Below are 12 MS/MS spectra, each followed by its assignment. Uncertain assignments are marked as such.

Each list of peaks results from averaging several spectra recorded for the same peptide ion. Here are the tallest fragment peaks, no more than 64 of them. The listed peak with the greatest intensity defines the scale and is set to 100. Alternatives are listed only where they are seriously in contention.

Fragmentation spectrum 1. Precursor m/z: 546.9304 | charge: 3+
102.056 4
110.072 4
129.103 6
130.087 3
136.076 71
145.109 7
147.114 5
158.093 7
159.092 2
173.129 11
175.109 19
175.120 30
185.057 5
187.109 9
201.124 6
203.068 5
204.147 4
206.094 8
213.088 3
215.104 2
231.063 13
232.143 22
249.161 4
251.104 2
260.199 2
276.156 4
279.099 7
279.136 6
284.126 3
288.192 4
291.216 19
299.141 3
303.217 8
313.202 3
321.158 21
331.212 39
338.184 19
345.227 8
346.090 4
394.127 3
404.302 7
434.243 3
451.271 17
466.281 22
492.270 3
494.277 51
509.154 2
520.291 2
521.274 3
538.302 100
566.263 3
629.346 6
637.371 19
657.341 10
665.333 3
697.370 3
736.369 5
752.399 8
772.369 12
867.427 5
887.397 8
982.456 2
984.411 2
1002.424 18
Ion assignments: 136.076 = imm. Y; 145.109 = tag ion; 158.093 = y1-NH3; 173.129 = internal SL-CO; 175.120 = y1; 187.109 = internal VS; 201.124 = internal SL; 203.068 = internal DD-CO; 204.147 = a1; 215.104 = internal DV; 231.063 = internal DD; 232.143 = b1; 251.104 = internal YD-CO; 279.099 = internal YD; 303.217 = a2; 313.202 = b2-H2O; 321.158 = y2-NH3; 331.212 = b2; 338.184 = y2; 346.090 = internal DDD; 394.127 = internal YDD; 434.243 = y3-NH3; 451.271 = y3; 466.281 = a3; 494.277 = b3; 509.154 = internal YDDD; 520.291 = y4-H2O; 521.274 = y4-NH3; 538.302 = y4; 629.346 = a4; 637.371 = y5; 657.341 = b4; 752.399 = y6; 772.369 = b5; 867.427 = y7; 887.397 = b6; 982.456 = y8; 984.411 = b7-H2O; 1002.424 = b7
Best match: [iTRAQ4plex]-SVYYDDDVSLYR (confidence 99%)

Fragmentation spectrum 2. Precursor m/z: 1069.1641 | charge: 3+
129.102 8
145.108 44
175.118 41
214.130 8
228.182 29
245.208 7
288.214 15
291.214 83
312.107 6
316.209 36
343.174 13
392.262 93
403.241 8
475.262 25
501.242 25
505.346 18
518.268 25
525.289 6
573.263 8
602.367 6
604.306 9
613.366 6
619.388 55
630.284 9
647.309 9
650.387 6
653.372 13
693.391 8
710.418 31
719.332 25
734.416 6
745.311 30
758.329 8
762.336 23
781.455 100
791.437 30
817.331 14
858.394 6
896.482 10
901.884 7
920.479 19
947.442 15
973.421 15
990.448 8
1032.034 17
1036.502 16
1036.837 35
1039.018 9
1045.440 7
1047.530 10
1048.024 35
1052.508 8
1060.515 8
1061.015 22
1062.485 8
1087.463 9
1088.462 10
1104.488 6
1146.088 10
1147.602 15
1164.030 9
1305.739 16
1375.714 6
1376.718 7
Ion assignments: 145.108 = tag ion; 175.118 = y1; 312.107 = b1; 343.174 = b2-H3PO4; 525.289 = internal DK[iTRAQ4plex]H; 573.263 = b4-H3PO4; 613.366 = y5; 653.372 = y10++; 693.391 = y6-NH3; 710.418 = y6; 781.455 = y7; 817.331 = b6-H3PO4; 896.482 = y8; 901.884 = b14-H3PO4++; 1032.034 = y16++; 1036.502 = precursor-H3PO4+++; 1036.837 = precursor-H3PO4+++ isotope; 1045.440 = b8-H3PO4; 1146.088 = y18++; 1164.030 = b17-H3PO4++; 1305.739 = y10
Best match: [iTRAQ4plex]-S[Phospho]ETEEDLDLERDEDK[iTRAQ4plex]HDAPPVIER (confidence 90%)

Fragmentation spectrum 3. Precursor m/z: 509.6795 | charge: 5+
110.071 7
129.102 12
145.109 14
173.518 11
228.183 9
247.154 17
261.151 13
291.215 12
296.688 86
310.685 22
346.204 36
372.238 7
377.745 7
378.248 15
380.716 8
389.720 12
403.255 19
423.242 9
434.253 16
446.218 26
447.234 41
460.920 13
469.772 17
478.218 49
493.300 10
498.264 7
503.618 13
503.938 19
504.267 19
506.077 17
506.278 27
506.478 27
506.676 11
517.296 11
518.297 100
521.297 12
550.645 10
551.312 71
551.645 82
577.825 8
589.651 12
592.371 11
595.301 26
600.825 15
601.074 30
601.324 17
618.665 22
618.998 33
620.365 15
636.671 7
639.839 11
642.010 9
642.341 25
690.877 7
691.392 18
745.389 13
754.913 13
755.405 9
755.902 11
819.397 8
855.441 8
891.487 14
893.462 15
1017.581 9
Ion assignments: 145.109 = tag ion; 261.151 = b3++; 291.215 = y1; 310.685 = b4++; 346.204 = b5++; 378.248 = y2; 380.716 = b6-H2O++; 389.720 = b6++; 434.253 = y5++; 447.234 = b7++; 460.920 = b10+++; 469.772 = y6++; 493.300 = a3; 503.938 = b11+++; 504.267 = b3-NH3; 506.077 = precursor-H2O^5; 506.278 = precursor-NH3^5; 506.478 = precursor-NH3^5 isotope; 506.676 = precursor-NH3^5 2nd isotope; 518.297 = y7++; 521.297 = b3; 551.312 = y11+++; 551.645 = y11+++ isotope; 589.651 = y12+++; 592.371 = a4; 595.301 = y4; 618.665 = y13+++; 618.998 = y13+++ isotope; 620.365 = b4; 639.839 = y9++; 642.341 = y14+++; 690.877 = b10++; 745.389 = internal PAK[iTRAQ4plex]GC[Carbamidomethyl]S; 755.405 = b11++; 755.902 = b11++ isotope; 893.462 = b7; 1017.581 = y7-H2O
Best match: [iTRAQ4plex]-RGYVASDTK[iTRAQ4plex]NEPAK[iTRAQ4plex]GC[Carbamidomethyl]SK[iTRAQ4plex] (confidence 99%)

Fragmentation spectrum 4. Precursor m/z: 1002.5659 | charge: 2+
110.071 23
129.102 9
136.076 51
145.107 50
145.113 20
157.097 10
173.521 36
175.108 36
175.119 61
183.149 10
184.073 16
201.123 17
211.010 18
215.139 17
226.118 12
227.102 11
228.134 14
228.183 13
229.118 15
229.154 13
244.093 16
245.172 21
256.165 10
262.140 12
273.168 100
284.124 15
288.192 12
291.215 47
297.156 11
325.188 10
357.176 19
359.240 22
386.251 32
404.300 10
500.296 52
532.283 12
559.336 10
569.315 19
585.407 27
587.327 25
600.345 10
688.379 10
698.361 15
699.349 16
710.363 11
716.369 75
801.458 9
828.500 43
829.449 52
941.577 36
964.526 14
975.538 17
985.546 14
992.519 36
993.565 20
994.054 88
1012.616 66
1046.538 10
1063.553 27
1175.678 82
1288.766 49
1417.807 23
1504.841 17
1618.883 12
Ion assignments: 136.076 = imm. Y; 145.107 = tag ion; 175.119 = y1; 228.134 = internal LN; 244.093 = internal NE; 245.172 = a1; 273.168 = b1; 357.176 = internal INE; 359.240 = y3; 386.251 = b2; 500.296 = b3; 559.336 = a4; 569.315 = b4-H2O; 585.407 = y5; 587.327 = b4; 688.379 = a5; 698.361 = b5-H2O; 699.349 = b5-NH3; 716.369 = b5; 801.458 = a6; 828.500 = y7; 829.449 = b6; 941.577 = y8; 964.526 = a7; 992.519 = b7; 993.565 = precursor-H2O++; 994.054 = precursor-NH3++; 1012.616 = y9; 1063.553 = b8; 1175.678 = y10; 1288.766 = y11; 1417.807 = y12; 1504.841 = y13; 1618.883 = y14
Best match: [iTRAQ4plex]-QLNSELYAINELLAIR (confidence 99%)

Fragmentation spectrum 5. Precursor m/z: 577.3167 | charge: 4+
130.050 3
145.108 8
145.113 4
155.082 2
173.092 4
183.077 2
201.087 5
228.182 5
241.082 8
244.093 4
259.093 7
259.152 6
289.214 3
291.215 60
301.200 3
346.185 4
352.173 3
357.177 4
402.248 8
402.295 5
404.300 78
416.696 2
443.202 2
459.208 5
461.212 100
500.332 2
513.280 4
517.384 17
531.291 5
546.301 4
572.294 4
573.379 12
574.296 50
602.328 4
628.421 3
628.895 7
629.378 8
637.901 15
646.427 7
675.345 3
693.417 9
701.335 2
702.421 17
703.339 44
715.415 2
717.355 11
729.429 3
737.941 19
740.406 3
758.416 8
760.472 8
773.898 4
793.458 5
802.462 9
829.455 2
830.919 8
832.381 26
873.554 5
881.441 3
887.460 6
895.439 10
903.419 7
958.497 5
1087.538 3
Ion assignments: 145.108 = tag ion; 173.092 = internal EA-CO; 183.077 = internal EA-H2O; 201.087 = internal EA; 241.082 = internal EE-H2O; 244.093 = internal NE; 259.093 = internal EE; 259.152 = b1; 291.215 = y1; 346.185 = b2; 357.177 = internal LNE; 402.248 = internal EK[iTRAQ4plex]; 404.300 = y2; 443.202 = b3-H2O; 461.212 = b3; 500.332 = internal K[iTRAQ4plex]LN; 513.280 = internal EEK[iTRAQ4plex]-H2O; 517.384 = y3; 531.291 = internal EEK[iTRAQ4plex]; 546.301 = a4; 573.379 = y7++; 574.296 = b4; 602.328 = internal AEEK[iTRAQ4plex]; 628.421 = y4-H2O; 628.895 = y8-H2O++; 629.378 = internal EK[iTRAQ4plex]LN; 637.901 = y8++; 646.427 = y4; 675.345 = a5; 693.417 = y9-H2O++; 702.421 = y9++; 703.339 = b5; 717.355 = b10++; 729.429 = y10-NH3++; 737.941 = y10++; 760.472 = y5; 773.898 = b11++; 793.458 = y11-H2O++; 802.462 = y11++; 830.919 = b12++; 832.381 = b6; 873.554 = y6; 895.439 = b13++; 903.419 = b7
Best match: [iTRAQ4plex]-NSDIEEAEEK[iTRAQ4plex]LNEILK[iTRAQ4plex] (confidence 99%)

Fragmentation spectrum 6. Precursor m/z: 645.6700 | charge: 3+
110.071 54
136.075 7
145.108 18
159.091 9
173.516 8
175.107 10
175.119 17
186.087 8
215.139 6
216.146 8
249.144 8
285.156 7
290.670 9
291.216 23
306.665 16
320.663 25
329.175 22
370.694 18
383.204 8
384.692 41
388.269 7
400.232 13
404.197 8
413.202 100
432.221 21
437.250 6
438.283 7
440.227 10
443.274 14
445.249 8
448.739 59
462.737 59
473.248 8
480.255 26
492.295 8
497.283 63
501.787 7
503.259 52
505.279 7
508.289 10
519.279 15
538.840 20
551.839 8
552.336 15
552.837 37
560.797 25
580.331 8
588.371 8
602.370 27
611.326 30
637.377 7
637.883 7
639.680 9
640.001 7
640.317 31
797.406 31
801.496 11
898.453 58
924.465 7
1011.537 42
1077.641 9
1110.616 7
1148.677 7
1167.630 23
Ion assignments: 110.071 = imm. H; 145.108 = tag ion; 159.091 = imm. W; 175.119 = y1; 186.087 = internal QG; 215.139 = internal IT; 249.144 = y4++; 285.156 = internal QGV; 320.663 = b5++; 383.204 = y3-NH3; 384.692 = b6++; 400.232 = y3; 404.197 = b7-H2O++; 413.202 = b7++; 432.221 = b3; 462.737 = b8++; 480.255 = y4-NH3; 497.283 = y4; 503.259 = b4; 519.279 = b9++; 560.797 = b10-H2O++; 611.326 = y5; 640.001 = precursor-NH3+++; 640.317 = b5; 797.406 = y6; 898.453 = y7; 924.465 = b8; 1011.537 = y8; 1110.616 = y9; 1167.630 = y10
Best match: [iTRAQ4plex]-SEAAHQGVITWNPPQR (confidence 99%)

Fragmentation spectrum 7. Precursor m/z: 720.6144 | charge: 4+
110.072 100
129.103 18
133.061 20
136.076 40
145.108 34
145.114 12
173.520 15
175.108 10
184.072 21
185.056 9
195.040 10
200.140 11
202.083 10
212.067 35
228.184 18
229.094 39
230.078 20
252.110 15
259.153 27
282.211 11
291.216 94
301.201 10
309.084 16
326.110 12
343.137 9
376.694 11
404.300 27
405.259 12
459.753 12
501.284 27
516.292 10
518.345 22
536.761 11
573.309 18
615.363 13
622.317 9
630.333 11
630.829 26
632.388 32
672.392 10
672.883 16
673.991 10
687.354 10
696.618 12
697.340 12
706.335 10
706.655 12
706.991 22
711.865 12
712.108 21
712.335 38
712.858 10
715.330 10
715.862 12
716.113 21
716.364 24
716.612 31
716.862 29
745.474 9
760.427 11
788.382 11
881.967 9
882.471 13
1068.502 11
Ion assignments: 110.072 = imm. H; 145.108 = tag ion; 259.153 = b1; 291.216 = y1; 343.137 = internal NNN; 376.694 = b5++; 404.300 = y2; 501.284 = b3; 516.292 = y11+++; 518.345 = y3; 615.363 = y4-NH3; 632.388 = y4; 673.991 = b15+++; 712.335 = b16+++; 716.113 = precursor-H2O++++; 716.364 = precursor-NH3++++; 716.612 = precursor-NH3++++ isotope; 716.862 = precursor-NH3++++ 2nd isotope; 745.474 = y5; 881.967 = y13++; 882.471 = y13++ isotope
Best match: [iTRAQ4plex]-NIEHNNNHTDK[iTRAQ4plex]GNNEDINNLK[iTRAQ4plex] (confidence 99%)

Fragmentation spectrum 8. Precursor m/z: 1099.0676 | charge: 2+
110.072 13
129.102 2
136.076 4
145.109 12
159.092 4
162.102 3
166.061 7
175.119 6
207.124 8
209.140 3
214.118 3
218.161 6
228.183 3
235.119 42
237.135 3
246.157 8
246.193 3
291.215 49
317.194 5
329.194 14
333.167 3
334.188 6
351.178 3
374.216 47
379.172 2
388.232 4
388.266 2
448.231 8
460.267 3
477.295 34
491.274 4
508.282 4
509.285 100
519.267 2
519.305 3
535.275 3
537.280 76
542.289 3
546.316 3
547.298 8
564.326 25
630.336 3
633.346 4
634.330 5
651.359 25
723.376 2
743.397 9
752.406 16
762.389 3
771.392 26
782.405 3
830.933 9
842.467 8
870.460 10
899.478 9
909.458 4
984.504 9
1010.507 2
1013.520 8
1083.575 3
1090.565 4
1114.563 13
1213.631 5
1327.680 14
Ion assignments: 110.072 = imm. H; 136.076 = imm. Y; 145.109 = tag ion; 159.092 = imm. W; 207.124 = internal PH-CO; 209.140 = internal HV-CO; 214.118 = internal VN; 218.161 = a1; 235.119 = internal PH; 237.135 = internal HV; 246.157 = b1; 291.215 = y1; 317.194 = b2; 334.188 = internal PHV; 351.178 = internal HVN; 374.216 = b3; 448.231 = internal PHVN; 460.267 = y2-NH3; 477.295 = y2; 509.285 = a4; 519.267 = b4-H2O; 537.280 = b4; 542.289 = b9++; 546.316 = y3-H2O; 547.298 = y3-NH3; 564.326 = y3; 633.346 = y4-H2O; 634.330 = b5; 651.359 = y4; 723.376 = b12++; 743.397 = a6; 752.406 = y5; 771.392 = b6; 782.405 = y12++; 830.933 = y13++; 842.467 = a7; 870.460 = b7; 899.478 = y6; 984.504 = b8; 1013.520 = y7; 1083.575 = b9; 1090.565 = precursor-NH3++; 1114.563 = y8; 1213.631 = y9; 1327.680 = y10
Best match: [iTRAQ4plex]-TAGYPHVNVTNFTSSWK[iTRAQ4plex] (confidence 99%)

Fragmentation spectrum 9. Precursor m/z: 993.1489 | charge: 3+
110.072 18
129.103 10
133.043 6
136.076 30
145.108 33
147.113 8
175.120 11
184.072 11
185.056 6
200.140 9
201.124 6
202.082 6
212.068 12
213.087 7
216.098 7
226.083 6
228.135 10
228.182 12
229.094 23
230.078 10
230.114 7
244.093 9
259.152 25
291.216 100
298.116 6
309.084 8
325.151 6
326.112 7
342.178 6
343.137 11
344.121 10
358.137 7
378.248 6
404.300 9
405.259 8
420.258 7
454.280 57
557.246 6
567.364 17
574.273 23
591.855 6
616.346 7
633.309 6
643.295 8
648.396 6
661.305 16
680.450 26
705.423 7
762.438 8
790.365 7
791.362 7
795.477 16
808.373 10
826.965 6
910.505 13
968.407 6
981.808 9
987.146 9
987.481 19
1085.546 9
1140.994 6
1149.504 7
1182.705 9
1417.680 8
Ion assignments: 133.043 = imm. C(cam); 136.076 = imm. Y; 145.108 = tag ion; 184.072 = internal SN-H2O; 200.140 = internal NL-CO; 202.082 = internal SN; 216.098 = internal NE-CO; 226.083 = internal NE-H2O; 228.135 = internal NL; 229.094 = internal NN; 244.093 = internal NE; 259.152 = b1; 291.216 = y1; 342.178 = internal NNL; 358.137 = internal NNE; 454.280 = y2; 557.246 = b4-NH3; 567.364 = y3; 574.273 = b4; 591.855 = y7++; 616.346 = internal LK[iTRAQ4plex]DD; 633.309 = a5; 643.295 = b5-H2O; 648.396 = y8++; 661.305 = b5; 680.450 = y4; 705.423 = y9++; 762.438 = y10++; 790.365 = b6-H2O; 795.477 = y5; 808.373 = b6; 826.965 = y11++; 910.505 = y6; 968.407 = b7; 987.146 = precursor-H2O+++; 987.481 = precursor-NH3+++; 1085.546 = y15++; 1140.994 = b17-NH3++; 1149.504 = b17++; 1182.705 = y7
Best match: [iTRAQ4plex]-NSNNSFC[Carbamidomethyl]NNEENNLK[iTRAQ4plex]DDLLYK[iTRAQ4plex] (confidence 99%)

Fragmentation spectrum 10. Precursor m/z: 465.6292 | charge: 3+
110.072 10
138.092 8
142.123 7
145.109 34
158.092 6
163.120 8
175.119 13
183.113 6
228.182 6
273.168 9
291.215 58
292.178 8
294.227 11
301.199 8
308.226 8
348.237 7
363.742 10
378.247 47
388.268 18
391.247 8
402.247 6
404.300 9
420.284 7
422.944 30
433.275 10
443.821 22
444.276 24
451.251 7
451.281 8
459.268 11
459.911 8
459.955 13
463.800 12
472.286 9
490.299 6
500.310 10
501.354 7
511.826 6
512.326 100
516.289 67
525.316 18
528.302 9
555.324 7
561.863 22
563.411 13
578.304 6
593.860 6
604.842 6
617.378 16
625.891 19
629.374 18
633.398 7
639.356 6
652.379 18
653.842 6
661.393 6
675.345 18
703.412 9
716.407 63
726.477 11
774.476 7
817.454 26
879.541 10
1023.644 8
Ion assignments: 145.109 = tag ion; 273.168 = b1; 291.215 = y1; 363.742 = y3++; 420.284 = y4++; 451.281 = b3-H2O; 459.955 = precursor-NH3+++; 463.800 = y5++; 512.326 = y6++; 561.863 = y7++; 563.411 = y2; 652.379 = b5-NH3; 726.477 = y3; 1023.644 = y6
Best match: [iTRAQ4plex]-QVPSIYK[iTRAQ4plex]K[iTRAQ4plex] (confidence 99%)

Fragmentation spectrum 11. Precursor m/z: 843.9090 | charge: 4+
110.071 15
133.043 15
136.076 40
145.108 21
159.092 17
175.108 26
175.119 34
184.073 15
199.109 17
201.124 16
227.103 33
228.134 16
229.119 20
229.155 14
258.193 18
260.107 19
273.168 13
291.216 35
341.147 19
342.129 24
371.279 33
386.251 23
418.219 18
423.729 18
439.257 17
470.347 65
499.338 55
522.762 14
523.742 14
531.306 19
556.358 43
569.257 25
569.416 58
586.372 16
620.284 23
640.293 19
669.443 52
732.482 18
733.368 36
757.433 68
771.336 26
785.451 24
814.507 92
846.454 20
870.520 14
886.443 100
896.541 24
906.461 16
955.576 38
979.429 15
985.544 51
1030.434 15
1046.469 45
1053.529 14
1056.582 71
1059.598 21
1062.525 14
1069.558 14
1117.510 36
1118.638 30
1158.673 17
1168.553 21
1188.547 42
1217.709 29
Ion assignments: 133.043 = imm. C(cam); 145.108 = tag ion; 159.092 = imm. W; 175.119 = y1; 228.134 = internal GGL; 273.168 = b1; 341.147 = internal PEGG; 386.251 = b2; 418.219 = y3; 499.338 = b3; 523.742 = y8++; 531.306 = y4; 569.257 = internal PEGGLD; 586.372 = b4; 757.433 = b6; 870.520 = b7; 886.443 = y7; 985.544 = b8; 1046.469 = y8; 1056.582 = b9; 1117.510 = y9; 1188.547 = y10
Best match: [iTRAQ4plex]-QLISGNLDAPEGGLDAMMQVAAC[Carbamidomethyl]PEEIGWR (confidence 99%)

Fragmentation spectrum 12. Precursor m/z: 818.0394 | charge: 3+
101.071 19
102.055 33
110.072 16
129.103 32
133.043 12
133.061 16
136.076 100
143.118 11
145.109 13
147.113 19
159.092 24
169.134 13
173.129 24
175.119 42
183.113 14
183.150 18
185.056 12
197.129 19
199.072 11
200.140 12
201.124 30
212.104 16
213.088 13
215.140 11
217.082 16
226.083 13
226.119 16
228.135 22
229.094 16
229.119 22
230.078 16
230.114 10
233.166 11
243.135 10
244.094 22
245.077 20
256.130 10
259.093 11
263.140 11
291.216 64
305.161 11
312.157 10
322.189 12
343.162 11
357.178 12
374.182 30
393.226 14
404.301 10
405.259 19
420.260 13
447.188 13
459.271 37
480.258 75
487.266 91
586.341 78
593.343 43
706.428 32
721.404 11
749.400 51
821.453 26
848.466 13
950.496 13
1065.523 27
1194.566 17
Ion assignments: 102.055 = imm. E; 136.076 = imm. Y; 145.109 = tag ion; 175.119 = y1; 305.161 = y2-NH3; 322.189 = y2; 393.226 = y3; 480.258 = y4; 593.343 = y5; 706.428 = y6; 821.453 = y7; 950.496 = y8; 1065.523 = y9; 1194.566 = y10
Best match: [iTRAQ4plex]-NNIVY[Phospho]VSDEEDEDLISAFR (confidence 75%) / [iTRAQ4plex]-NNIVYVS[Phospho]DEEDEDLISAFR (confidence 25%)

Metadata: Organism of origin: Plasmodium falciparum. The data were collected using HCD fragmentation.